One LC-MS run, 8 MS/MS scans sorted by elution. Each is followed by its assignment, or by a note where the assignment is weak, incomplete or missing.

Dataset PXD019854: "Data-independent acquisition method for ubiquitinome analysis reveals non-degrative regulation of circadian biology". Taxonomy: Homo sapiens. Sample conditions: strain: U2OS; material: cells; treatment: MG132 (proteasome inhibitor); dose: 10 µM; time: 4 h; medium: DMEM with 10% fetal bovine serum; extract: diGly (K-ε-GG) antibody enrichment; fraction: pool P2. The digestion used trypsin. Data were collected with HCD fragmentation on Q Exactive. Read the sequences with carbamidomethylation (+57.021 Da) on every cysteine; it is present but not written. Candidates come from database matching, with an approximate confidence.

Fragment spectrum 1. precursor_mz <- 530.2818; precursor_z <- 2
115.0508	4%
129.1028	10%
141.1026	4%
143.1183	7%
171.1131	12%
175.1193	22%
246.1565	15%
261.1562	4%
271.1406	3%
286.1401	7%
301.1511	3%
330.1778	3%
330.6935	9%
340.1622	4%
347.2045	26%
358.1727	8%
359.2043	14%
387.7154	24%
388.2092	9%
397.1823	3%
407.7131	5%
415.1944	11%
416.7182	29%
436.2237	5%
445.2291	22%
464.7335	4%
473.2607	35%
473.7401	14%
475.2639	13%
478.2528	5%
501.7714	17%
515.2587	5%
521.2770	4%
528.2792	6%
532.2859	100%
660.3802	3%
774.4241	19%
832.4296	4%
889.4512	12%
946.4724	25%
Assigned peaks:
175.1193,y1+
246.1565,y2+
347.2045,y3+
475.2639,y4+
532.2859,y5+
774.4241,y6+
387.7154,y6++
889.4512,y7+
445.2291,y7++
946.4724,y8+
473.7401,y8++
171.1131,b2+
286.1401,b3+
528.2792,b4+
330.1778,y3-NH3+
515.2587,y5-NH3+
436.2237,y7-H2O++
464.7335,y8-H2O++
143.1183,a2+
521.2770,p-H2O++
301.1511,int. QTA
358.1727,int. DK[+114.0429]
415.1944,int. GDK[+114.0429]
First choice: LGDK[+114.0429]GQTAR
Estimated probability: 99%
Monoisotopic mass: 1058.5469 Da
Source protein: DNA replication licensing factor MCM7 (MCM7, P33993)
Species: Homo sapiens

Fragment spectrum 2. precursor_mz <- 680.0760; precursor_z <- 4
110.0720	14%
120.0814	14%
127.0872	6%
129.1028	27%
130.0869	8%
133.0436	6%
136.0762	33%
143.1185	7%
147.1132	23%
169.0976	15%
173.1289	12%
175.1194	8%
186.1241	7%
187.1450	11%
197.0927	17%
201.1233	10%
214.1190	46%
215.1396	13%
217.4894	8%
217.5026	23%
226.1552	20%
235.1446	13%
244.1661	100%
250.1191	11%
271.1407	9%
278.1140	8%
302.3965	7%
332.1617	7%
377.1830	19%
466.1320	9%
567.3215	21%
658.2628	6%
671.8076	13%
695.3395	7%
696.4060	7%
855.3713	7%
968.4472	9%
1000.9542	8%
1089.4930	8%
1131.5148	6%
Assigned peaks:
147.1132,y1+
244.1661,y2+
214.1190,b2+
377.1830,b3+
129.1028,y1-H2O+
130.0869,y1-NH3+
226.1552,y2-H2O+
696.4060,y6-H2O+
197.0927,b2-NH3+
186.1241,a2+
250.1191,int. NY-CO
278.1140,int. NY
110.0720,immonium H
120.0814,immonium F
133.0436,immonium C(cam)
136.0762,immonium Y
First choice: VNYVK[+114.0429]N[+0.9840]NICFM[+15.9949]SHHQEELVPK
Estimated probability: 25%
Next best: VNYVK[+114.0429]NN[+0.9840]ICFM[+15.9949]SHHQEELVPK, 25%; VNYVK[+114.0429]NNICFM[+15.9949]SHHQ[+0.9840]EELVPK, 5%

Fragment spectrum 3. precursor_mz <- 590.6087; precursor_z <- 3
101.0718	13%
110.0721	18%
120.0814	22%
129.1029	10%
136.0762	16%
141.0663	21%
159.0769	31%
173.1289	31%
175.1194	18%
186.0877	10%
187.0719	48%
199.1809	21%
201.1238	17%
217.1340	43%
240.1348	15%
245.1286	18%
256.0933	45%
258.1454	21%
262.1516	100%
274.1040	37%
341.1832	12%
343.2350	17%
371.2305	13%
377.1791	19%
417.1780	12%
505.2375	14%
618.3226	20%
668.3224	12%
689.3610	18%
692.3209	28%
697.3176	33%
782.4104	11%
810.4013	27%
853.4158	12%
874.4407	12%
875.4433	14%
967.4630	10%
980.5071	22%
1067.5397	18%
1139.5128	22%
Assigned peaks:
175.1194,y1+
262.1516,y2+
377.1791,y3+
853.4158,y6+
967.4630,y7+
1139.5128,y9+
692.3209,y11++
187.0719,b2+
274.1040,b3+
256.0933,b3-H2O+
159.0769,a2+
173.1289,int. SL-CO
201.1238,int. SL
217.1340,int. PF-CO
245.1286,int. PF
417.1780,int. PFGD
120.0814,immonium F
First choice: GESLPFGDNSFK[+114.0429]DSR
Estimated probability: 99%
Monoisotopic mass: 1768.8016 Da
Source protein: Lysosomal Pro-X carboxypeptidase (PRCP, P42785)
Species: Homo sapiens

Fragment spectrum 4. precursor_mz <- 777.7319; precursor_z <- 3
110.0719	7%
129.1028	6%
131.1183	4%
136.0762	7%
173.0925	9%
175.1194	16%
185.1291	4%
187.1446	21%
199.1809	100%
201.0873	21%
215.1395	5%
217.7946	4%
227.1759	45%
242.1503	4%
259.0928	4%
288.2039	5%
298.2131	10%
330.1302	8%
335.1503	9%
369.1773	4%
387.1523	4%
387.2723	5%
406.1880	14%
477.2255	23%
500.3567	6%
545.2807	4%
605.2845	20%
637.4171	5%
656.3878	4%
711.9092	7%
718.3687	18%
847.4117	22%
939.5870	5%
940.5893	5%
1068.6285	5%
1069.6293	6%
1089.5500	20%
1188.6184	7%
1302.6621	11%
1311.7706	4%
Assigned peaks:
175.1194,y1+
335.1503,y2+
406.1880,y3+
477.2255,y4+
605.2845,y5+
718.3687,y6+
847.4117,y7+
1089.5500,y8+
545.2807,y8++
1188.6184,y9+
1302.6621,y10+
227.1759,b2+
298.2131,b3+
199.1809,a2+
173.0925,int. AE-CO
185.1291,int. IA
201.0873,int. AE
242.1503,int. LQ
259.0928,int. EE
330.1302,int. AEE
387.1523,int. AEEG
First choice: LIAEEGVDSLNVK[+114.0429]ELQAACR as its M+2 isotope
Estimated probability: 95%
Monoisotopic mass: 2328.1744 Da
Source protein: Mitochondrial proton/calcium exchanger protein (LETM1, O95202)
Species: Homo sapiens

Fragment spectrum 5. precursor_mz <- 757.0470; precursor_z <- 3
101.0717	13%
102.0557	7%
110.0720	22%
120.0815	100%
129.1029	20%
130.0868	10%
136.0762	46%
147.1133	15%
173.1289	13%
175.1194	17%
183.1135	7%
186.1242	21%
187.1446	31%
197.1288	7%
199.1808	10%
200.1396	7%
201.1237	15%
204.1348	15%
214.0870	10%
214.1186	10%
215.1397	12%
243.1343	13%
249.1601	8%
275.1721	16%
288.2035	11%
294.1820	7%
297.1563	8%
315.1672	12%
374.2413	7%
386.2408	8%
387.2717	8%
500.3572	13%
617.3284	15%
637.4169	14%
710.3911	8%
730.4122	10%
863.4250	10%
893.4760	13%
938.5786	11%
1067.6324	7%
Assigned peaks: nothing assigned
First choice: unassigned

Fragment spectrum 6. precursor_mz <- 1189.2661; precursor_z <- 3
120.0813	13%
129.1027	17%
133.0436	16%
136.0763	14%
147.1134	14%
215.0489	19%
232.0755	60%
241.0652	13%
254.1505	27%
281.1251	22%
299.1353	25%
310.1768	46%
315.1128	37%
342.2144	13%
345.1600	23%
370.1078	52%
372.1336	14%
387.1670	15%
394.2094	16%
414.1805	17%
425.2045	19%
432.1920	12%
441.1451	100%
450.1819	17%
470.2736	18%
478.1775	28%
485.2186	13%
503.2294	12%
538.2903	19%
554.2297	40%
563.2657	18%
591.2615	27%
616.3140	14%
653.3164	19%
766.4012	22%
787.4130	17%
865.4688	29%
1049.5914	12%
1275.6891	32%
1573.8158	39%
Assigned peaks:
147.1134,y1+
310.1768,y2+
425.2045,y3+
538.2903,y4+
653.3164,y5+
766.4012,y6+
865.4688,y7+
1049.5914,y9+
1275.6891,y11+
1573.8158,y14+
787.4130,y14++
232.0755,b2+
345.1600,b3+
432.1920,b4+
503.2294,b5+
616.3140,b6+
129.1027,y1-H2O+
414.1805,b4-H2O+
485.2186,b5-H2O+
281.1251,int. PSN-H2O
299.1353,int. PSN
315.1128,int. PGC
342.2144,int. VK[+114.0429]
470.2736,int. K[+114.0429]VQ
478.1775,int. PGCY
591.2615,int. PGCYL
133.0436,immonium C(cam)
136.0763,immonium Y
First choice: ACLSALSEVK[+114.0429]VQPGCYLPSNPEAIVLDIDYK as its M+2 isotope
Estimated probability: 98%
Monoisotopic mass: 3562.7688 Da
Source protein: Phosphatidylinositol 4-kinase alpha (PI4KA, P42356)
Species: Homo sapiens

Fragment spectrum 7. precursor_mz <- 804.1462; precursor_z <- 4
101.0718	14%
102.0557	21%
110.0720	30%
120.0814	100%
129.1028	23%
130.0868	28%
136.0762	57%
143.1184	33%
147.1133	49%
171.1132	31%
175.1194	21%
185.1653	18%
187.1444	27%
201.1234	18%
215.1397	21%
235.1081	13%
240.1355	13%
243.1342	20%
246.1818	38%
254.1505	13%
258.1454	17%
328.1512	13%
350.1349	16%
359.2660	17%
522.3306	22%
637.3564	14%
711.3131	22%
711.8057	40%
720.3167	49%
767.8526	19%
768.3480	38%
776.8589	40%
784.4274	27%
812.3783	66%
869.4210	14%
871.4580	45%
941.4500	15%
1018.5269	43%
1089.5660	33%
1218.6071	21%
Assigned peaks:
147.1133,y1+
246.1818,y2+
359.2660,y3+
522.3306,y4+
637.3564,y5+
784.4274,y6+
871.4580,y7+
1018.5269,y8+
1089.5660,y9+
1218.6071,y10+
720.3167,b12++
776.8589,b13++
812.3783,b14++
129.1028,y1-H2O+
130.0868,y1-NH3+
711.3131,b12-H2O++
711.8057,b12-NH3++
767.8526,b13-H2O++
768.3480,b13-NH3++
101.0718,a1+
143.1184,int. GL-CO
171.1132,int. GL
201.1234,int. LS
215.1397,int. EL-CO
235.1081,int. FS
240.1355,int. LSG-H2O
243.1342,int. EL
258.1454,int. LSG
328.1512,int. PTE
350.1349,int. SFD
102.0557,immonium E
110.0720,immonium H
120.0814,immonium F
136.0762,immonium Y
First choice: QEK[+114.0429]AM[+15.9949]AHADPTELALSGLEAFSFDYIVK as its M+2 isotope
Estimated probability: 85%
Monoisotopic mass: 3210.5543 Da
Source protein: Gamma-tubulin complex component 2 (TUBGCP2, Q9BSJ2)
Species: Homo sapiens

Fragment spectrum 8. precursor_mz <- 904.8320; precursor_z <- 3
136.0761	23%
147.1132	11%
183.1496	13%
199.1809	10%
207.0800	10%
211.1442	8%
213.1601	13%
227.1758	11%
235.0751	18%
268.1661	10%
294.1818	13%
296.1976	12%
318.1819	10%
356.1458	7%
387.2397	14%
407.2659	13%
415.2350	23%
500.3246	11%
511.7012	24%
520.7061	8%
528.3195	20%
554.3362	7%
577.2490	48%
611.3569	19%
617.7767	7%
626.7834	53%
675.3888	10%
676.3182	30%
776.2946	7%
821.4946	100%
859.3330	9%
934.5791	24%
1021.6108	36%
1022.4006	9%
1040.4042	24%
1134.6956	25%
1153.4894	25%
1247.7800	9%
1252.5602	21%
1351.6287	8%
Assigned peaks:
147.1132,y1+
294.1818,y2+
407.2659,y3+
554.3362,y4+
611.3569,y5+
821.4946,y7+
934.5791,y8+
1021.6108,y9+
1134.6956,y10+
1247.7800,y11+
235.0751,b2+
776.2946,b6+
1040.4042,b8+
1153.4894,b9+
1252.5602,b10+
1351.6287,b11+
859.3330,b7-H2O+
1022.4006,b8-H2O+
207.0800,a2+
183.1496,int. IP-CO
199.1809,int. LL-CO
211.1442,int. IP
213.1601,int. LV
227.1758,int. LL
268.1661,int. PIG
318.1819,int. IGF
356.1458,int. PEE
415.2350,int. PIGF
528.3195,int. PIGFL
675.3888,int. PIGFLF
136.0761,immonium Y
First choice: M[+15.9949]SPEEWTYLVVLLISIPIGFLFK as its M+1 isotope
Estimated probability: 98%
Monoisotopic mass: 2710.4696 Da
Source protein: Membrane-bound acylglycerophosphatidylinositol O-acyltransferase MBOAT7 (MBOAT7, Q96N66)
Species: Homo sapiens